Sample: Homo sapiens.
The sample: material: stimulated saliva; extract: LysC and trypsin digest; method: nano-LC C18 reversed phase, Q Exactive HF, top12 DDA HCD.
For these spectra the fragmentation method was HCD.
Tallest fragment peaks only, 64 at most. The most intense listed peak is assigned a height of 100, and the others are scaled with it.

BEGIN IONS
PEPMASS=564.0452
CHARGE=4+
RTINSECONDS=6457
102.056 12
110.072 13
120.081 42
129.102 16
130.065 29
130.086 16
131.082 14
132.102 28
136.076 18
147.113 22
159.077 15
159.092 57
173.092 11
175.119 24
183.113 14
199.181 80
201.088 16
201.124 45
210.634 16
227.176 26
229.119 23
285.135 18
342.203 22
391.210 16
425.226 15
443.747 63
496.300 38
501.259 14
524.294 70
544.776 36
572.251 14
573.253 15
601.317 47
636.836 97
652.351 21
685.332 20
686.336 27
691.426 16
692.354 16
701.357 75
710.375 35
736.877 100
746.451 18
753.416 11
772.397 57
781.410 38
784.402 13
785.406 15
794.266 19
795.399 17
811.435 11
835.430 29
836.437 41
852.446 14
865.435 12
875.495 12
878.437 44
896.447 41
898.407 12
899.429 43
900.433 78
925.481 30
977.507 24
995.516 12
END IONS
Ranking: {"RGPGGVWAAEAISDARENIQR": 0.99}
Modified residues: none; Calculated monoisotopic mass: 2252.1410 Da; Precursor error: +4.7 ppm; Explained intensity: 48%; Stretches of unproven order: R1-G5, A15-Q20
Explained peaks:
mz,ion
102.06,imm. E
159.09,imm. W
173.09,internal-AE-CO
175.12,y1
183.11,internal-IS-H2O
201.09,internal-AE
201.12,internal-IS
391.21,b8++
425.23,b5
443.75,y7++
496.30,a6
501.26,y8++
524.29,b6
544.78,y9++
601.32,y10++
636.84,y11++
701.36,y12++
710.38,b7
736.88,y13++
753.42,a8
772.40,y14++
781.41,b8
852.45,b9
865.44,y15++